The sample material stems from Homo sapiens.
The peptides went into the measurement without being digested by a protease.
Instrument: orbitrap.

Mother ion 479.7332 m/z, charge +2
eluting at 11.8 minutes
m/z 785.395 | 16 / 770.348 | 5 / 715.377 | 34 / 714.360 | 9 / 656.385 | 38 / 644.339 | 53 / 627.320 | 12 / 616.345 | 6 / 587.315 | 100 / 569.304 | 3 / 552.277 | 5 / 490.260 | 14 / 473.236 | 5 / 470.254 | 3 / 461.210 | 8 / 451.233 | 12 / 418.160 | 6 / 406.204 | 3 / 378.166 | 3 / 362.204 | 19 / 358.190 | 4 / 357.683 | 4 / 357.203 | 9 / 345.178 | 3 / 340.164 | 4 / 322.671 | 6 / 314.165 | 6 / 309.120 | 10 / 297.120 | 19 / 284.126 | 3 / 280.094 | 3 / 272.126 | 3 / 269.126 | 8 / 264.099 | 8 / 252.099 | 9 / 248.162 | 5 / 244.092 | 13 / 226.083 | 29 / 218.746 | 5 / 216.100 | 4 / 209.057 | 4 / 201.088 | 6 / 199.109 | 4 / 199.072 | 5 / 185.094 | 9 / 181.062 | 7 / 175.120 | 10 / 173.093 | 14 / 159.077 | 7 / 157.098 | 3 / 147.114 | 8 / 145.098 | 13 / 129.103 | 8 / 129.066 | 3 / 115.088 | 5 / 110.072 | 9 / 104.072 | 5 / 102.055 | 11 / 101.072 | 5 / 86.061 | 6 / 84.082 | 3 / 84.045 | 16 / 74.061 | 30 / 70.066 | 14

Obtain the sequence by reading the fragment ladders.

The precursor ion (m/z 479.7332, charge 2+) has a neutral mass of 957.452 Da.

Reading from the C-terminal end, the y series starts at water plus a proton (19.018):
y1 147.114: +128.096 = K
y2 248.162: +101.048 = T
y3 362.204: +114.042 = N
y4 490.260: +128.056 = Q
y5 587.315: +97.055 = P
y6 644.339: +57.024 = G
y7 715.377: +71.038 = A
Delta mass, final y ion to intact peptide (MH+): 243.08 = a mass that would fit D + Q, or E + N, or G + W

From these steps alone: [243.08 Da]AGPQNTK.

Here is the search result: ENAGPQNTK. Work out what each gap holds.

243.08 = EN (calculated 243.086)
Total: 957.452 Da calculated, 957.452 Da from the precursor.

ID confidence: 0.99
Fragment ions: y5 (587.315) | y6 (644.339) | y7 (715.377) | immonium T (74.061) | b2-H2O (226.083) | y3 (362.204) | b3-H2O (297.120) | immonium E-H2O (84.045) | y4 (490.260) | immonium P (70.066) | b2 (244.092) | y6-NH3 (627.320) | a1 (102.055) | y1 (147.114) | y1-H2O (129.103) | y6 2+ (322.671) | y2 (248.162) | immonium Q (101.072) | y4-NH3 (473.236) | y7 2+ (358.190) | int. PQN (340.164) | a2 (216.100) | immonium K-NH3 (84.082) | y8-H2O 2+ (406.204) | y5-H2O (569.304) | y3-NH3 (345.178) | int. AG (129.066)